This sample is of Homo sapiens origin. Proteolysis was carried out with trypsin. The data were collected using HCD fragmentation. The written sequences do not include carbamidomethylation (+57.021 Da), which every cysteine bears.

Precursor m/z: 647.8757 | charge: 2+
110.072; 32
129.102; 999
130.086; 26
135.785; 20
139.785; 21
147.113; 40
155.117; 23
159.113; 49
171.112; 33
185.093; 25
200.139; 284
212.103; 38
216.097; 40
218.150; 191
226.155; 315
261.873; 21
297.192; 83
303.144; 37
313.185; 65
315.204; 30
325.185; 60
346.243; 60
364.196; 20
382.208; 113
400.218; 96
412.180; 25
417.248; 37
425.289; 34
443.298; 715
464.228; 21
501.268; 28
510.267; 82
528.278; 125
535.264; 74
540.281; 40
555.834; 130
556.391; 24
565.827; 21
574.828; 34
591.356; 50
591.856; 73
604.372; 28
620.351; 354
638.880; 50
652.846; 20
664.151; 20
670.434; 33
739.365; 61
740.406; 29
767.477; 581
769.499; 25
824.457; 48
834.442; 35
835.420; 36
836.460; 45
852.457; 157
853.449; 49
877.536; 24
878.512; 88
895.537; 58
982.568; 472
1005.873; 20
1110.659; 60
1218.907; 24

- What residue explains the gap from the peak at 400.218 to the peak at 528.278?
  The match is glutamine (Q): gap 128.060, residue mass 128.059.

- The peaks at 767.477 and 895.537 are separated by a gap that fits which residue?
  The difference is 128.060, which corresponds to glutamine (Q), residue mass 128.059.

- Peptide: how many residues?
  The peptide has 12 residues.

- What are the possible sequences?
  [+42.0106]-AAKSQPNIPKAK
How sure: 99%
Alternatives: none close

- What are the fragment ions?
  - y1-H2O, 129.102
- y1-NH3, 130.086
- y1, 147.113
- b2, 185.093
- y2-H2O, 200.139
- internal PN, 212.103
- internal SQ, 216.097
- y2, 218.150
- internal PK, 226.155
- internal PKA, 297.192
- b3, 313.185
- internal PNI, 325.185
- y3, 346.243
- b4-H2O, 382.208
- b4, 400.218
- y4-H2O, 425.289
- y4, 443.298
- b5-H2O, 510.267
- b5, 528.278
- y10++, 555.834
- y5, 556.391
- b11-H2O++, 565.827
- b11++, 574.828
- y11++, 591.356
- y11++ iso1, 591.856
- p-H2O++, 638.880
- y6, 670.434
- b7, 739.365
- y7, 767.477
- a8, 824.457
- b8-H2O, 834.442
- b8-NH3, 835.420
- b8, 852.457
- y8-NH3, 878.512
- y8, 895.537
- y9, 982.568
- y10, 1110.659

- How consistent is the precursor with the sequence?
  Theoretical m/z 647.8775; mass error -2.8 ppm.

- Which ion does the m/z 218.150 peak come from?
  The peak at m/z 218.150 belongs to y2, i.e. the last 2 residues (AK), charge 1+.

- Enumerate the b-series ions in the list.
  b2, b3, b4, b5, b7, b8 and b11.

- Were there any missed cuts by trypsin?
  No cut occurred after K3 and K10, so the count is 2.